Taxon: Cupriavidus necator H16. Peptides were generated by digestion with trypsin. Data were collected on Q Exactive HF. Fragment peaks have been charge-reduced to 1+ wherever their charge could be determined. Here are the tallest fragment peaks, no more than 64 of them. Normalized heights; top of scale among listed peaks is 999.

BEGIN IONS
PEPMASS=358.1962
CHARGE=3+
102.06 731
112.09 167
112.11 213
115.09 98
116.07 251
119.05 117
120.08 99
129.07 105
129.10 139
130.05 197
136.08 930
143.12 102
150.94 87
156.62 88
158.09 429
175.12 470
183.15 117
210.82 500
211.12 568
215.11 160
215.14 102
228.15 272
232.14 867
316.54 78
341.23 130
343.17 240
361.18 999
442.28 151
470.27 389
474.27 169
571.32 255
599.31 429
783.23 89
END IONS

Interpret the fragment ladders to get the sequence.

Converting the precursor at m/z 358.1962 (3+) to neutral mass gives 1071.567 Da.

y ions in order from the C-terminus, measured from water plus a proton (19.018):
y1 175.12: +156.10 = R
y2 232.14: +57.02 = G
y3 361.18: +129.04 = E
y4 474.27: +113.09 = L/I
Final y -> MH+: 598.30 = a stretch of undetermined residues

b series from the N-terminal end, starting value H+ (1.007):
b2 228.15: +227.14 = perhaps A + R, or L/I + N, or Q + V (order unknown)
b3 341.23: +113.08 = L/I
b4 470.27: +129.04 = E
b5 599.31: +129.04 = E

From these steps alone: [227.14 Da]LEELEGR. L is written for L/I.

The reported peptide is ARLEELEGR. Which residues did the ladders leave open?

227.14 = AR (calculated 227.138)
The whole peptide comes to 1071.567 Da, against 1071.567 measured.

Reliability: 99%
Annotation: [(175.12, "y(1)"), (232.14, "y(2)"), (361.18, "y(3)"), (474.27, "y(4)"), (228.15, "b(2)"), (341.23, "b(3)"), (470.27, "b(4)"), (599.31, "b(5)"), (158.09, "y(1)-NH3"), (215.11, "y(2)-NH3"), (343.17, "y(3)-H2O"), (211.12, "b(2)-NH3"), (442.28, "a(4)"), (571.32, "a(5)"), (102.06, "imm E"), (112.09, "imm R-NH3")]